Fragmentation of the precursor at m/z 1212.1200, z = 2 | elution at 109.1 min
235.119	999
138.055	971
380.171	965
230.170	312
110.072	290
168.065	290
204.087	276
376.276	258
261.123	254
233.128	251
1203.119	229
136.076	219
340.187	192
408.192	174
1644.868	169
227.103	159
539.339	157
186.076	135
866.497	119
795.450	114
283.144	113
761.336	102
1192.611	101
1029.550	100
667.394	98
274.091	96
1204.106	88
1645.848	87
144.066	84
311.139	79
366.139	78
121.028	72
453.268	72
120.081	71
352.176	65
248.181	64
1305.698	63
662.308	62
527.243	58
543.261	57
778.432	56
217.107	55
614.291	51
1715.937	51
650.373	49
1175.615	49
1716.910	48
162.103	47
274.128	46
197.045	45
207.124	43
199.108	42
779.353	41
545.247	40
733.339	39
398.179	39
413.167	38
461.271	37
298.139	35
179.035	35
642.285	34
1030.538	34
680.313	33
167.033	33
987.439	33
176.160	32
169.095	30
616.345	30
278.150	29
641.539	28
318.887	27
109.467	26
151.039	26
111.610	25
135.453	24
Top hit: HPYFYAPELLYYAQQYK[TMT6plex], probability 0.99
Modified residues: a TMT 6/10/11-plex tag on K17 | Chemical formula: C117[13C]4H164N23[15N]O29 | Calculated monoisotopic mass: 2422.2201 Da | Mass error: +2.2 ppm | Explained intensity: 67% | Bond coverage: 13 of 16 | Protein's organism: Canis lupus | Residues whose order the peaks leave open: H1-P2, P7-L9
Fragment annotation:
110.07 → imm(H)
120.08 → imm(F)
136.08 → imm(Y)
169.10 → int. AP
199.11 → int. PE-28
207.12 → a2
217.11 → b2-18
227.10 → int. PE
230.17 → intact tag
233.13 → int. PY-28
235.12 → b2
261.12 → int. PY
283.14 → int. YF-28
298.14 → int. APE
311.14 → int. YF
340.19 → int. PEL
376.28 → y1
380.17 → b3-18
398.18 → b3
408.19 → int. PYF
453.27 → int. PELL
527.24 → b4-18
539.34 → y2
545.25 → b4
642.29 → int. PYFYA
650.37 → y3-17
667.39 → y3
761.34 → b6-18
778.43 → y4-17
779.35 → b6
795.45 → y4
866.50 → y5
987.44 → b8-18
1029.55 → y6
1175.62 → y7-17
1192.61 → y7
1203.12 → precursor-18^2
1305.70 → y8
1644.87 → y11
1715.94 → y12

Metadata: The sample was sourced from Canis lupus familiaris. Recorded for this sample: material: blood plasma. Proteolysis was carried out with trypsin. Source instrument: Q Exactive Plus.